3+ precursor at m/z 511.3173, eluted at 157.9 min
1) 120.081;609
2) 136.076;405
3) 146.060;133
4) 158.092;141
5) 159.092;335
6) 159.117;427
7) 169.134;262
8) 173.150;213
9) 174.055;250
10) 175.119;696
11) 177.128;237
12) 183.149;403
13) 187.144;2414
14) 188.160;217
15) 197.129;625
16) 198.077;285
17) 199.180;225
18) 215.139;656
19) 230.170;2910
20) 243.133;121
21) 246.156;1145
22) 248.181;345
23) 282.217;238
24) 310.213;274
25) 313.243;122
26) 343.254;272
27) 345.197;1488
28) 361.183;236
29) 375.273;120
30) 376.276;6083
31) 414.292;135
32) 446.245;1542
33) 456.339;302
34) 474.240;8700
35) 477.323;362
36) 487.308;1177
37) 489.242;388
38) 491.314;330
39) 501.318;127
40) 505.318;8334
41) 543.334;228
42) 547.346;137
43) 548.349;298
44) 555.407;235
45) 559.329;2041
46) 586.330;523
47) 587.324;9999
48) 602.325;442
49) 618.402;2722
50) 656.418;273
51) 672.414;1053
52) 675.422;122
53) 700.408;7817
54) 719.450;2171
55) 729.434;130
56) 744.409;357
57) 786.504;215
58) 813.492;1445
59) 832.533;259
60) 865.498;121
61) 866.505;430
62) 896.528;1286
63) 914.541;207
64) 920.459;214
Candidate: [+229.1629]-DEILLTLEK[+229.1629]
ID confidence: secure, 99%
PTMs: a TMT 6/10/11-plex tag on the N-terminus and a TMT 6/10/11-plex tag on K9; Theoretical neutral mass: 1530.9275 Da; Precursor error: +1.7 ppm; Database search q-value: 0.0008; Protein: Mitochondrial-processing peptidase subunit alpha (PMPCA, Q10713); Protein's organism: Homo sapiens; Residues whose order the peaks leave open: none
Labelled peaks: 187.144 int LT-CO | 197.129 int LT-H2O | 215.139 int LT | 230.170 intact tag | 243.133 int EI | 345.197 b1 | 376.276 y1 | 446.245 a2 | 474.240 b2 | 487.308 y2-H2O | 505.318 y2 | 559.329 a3 | 587.324 b3 | 618.402 y3 | 672.414 a4 | 700.408 b4 | 719.450 y4 | 813.492 b5 | 832.533 y5 | 896.528 b6-H2O | 914.541 b6

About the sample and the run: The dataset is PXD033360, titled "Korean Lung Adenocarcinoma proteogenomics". Origin (species): Homo sapiens. Conditions of this sample: material: lung tissue; clinical group: never-smoker lung adenocarcinoma without EGFR or ALK alteration; extract: tryptic peptides, high-pH reversed-phase fraction, global proteome; fraction: 10. Enzymatic digestion was performed using trypsin. Data were collected with HCD fragmentation on Q Exactive.